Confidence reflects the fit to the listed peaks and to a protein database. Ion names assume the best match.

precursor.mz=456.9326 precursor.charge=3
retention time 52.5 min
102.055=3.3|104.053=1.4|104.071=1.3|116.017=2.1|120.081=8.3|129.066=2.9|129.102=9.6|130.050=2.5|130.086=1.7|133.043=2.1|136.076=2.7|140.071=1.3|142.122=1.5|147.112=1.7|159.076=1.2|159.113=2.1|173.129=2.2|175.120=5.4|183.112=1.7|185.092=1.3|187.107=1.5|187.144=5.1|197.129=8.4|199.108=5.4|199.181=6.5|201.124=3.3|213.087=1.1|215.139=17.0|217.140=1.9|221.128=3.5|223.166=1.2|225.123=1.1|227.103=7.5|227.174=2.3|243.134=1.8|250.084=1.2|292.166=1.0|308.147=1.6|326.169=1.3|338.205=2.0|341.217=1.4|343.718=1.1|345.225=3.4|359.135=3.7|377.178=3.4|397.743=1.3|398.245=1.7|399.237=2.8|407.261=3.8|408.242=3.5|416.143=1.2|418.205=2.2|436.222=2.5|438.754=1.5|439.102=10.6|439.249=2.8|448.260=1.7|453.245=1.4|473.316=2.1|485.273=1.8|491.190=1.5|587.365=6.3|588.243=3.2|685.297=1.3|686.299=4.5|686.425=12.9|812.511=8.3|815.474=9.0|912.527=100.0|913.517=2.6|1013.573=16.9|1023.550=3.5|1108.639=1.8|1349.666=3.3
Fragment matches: 175.120 y1 +R, 345.225 y3 +GL, 473.316 y4 +K, 587.365 y5 +N, 686.425 y6 +V, 343.718 y6²⁺, 815.474 y7 +E, 408.242 y7²⁺, 912.527 y8 +P, 1013.573 y9 +T, 243.134 b2 +EI, 399.237 y7-H2O²⁺, 448.260 y8-NH3²⁺, 1108.639 y10-H2O, 225.123 b2-H2O, 338.205 b3-H2O, 439.249 b4-H2O, 102.055 a1, 215.139 a2, 199.108 TP internal, 199.181 IL-CO internal, 227.103 PE internal, 227.174 IL internal, 326.169 PEV internal
Interpretation: EILTPEVNKGLR [0.99]
Modifications: none; Elemental formula: C60H105N17O19; Calculated mass: 1367.7773 Da; Error: -0.9 ppm; Share of listed intensity explained: 61%; Cleavages seen: 9 of 11; Source protein: Pre-mRNA-splicing factor 18 (PRPF18, Q99633); Order taken from the database: E1-I2, G10-L11

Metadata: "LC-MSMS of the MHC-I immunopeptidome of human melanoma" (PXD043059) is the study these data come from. The sample is from Homo sapiens. The study maps the MHC class I immunopeptidome of human melanoma to identify tumor antigens for immunotherapy. HLA class I-bound peptides were immunopurified and sequenced by LC-MS/MS, and the peptides were identified against sample-specific databases built from RNA-sequencing. The deposited runs come from several melanoma samples (cell lines or tumor tissues), each injected once or twice, with no treatment groups. The sample: extract: MHC class I immunoprecipitated peptides. The peptides were not produced by a protease digestion step. The peptides were measured on orbitrap.